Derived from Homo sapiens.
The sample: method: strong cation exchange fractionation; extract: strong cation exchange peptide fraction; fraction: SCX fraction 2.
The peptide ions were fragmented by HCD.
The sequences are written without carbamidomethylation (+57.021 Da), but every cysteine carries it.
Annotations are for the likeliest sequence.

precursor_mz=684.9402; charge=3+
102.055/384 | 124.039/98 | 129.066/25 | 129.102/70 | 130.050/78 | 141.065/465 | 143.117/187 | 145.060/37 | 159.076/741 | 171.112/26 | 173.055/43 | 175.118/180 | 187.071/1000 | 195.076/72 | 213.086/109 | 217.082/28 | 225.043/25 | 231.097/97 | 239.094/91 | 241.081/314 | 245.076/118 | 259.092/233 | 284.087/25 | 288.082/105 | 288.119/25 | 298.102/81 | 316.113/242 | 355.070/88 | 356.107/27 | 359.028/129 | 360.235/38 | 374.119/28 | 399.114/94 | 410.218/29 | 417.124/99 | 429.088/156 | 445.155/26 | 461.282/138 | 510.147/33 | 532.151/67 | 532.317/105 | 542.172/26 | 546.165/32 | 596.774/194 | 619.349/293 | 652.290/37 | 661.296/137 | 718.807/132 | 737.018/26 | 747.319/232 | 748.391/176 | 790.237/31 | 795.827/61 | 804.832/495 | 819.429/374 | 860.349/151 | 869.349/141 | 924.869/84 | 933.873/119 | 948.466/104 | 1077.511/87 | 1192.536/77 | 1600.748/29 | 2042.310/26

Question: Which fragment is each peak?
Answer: b2 (187.071); a2 (159.076); y15^2 (804.832); imm E (102.055); y8 (819.429); internal EE-H2O (241.081); y6 (619.349); b3 (316.113); internal EE (259.092); y14^2 (747.319); y11^2 (596.774); y1 (175.118); y7 (748.391); y16-H2O^2 (860.349); y16^2 (869.349); y4 (461.282); y12^2 (661.296); y13^2 (718.807); y17^2 (933.873); internal ED (245.076); internal DGD (288.082); y5 (532.317); y9 (948.466); internal EDGD (417.124); internal EE-CO (231.097); y10 (1077.511); y17-H2O^2 (924.869); b3-H2O (298.102); y11 (1192.536); y15-H2O^2 (795.827); internal DG (173.055); y3 (360.235); internal DG-CO (145.060); y12-H2O^2 (652.290); y8^2 (410.218); internal EED (374.119); internal ES (217.082); internal EED-H2O (356.107); b5-H2O (542.172); b4 (445.155); a3 (288.119)

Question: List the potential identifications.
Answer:
1) GEEEDGDEDEEAESATGKR | 0.99

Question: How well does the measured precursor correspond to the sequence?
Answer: Calculated m/z: 684.9419; error: -2.5 ppm.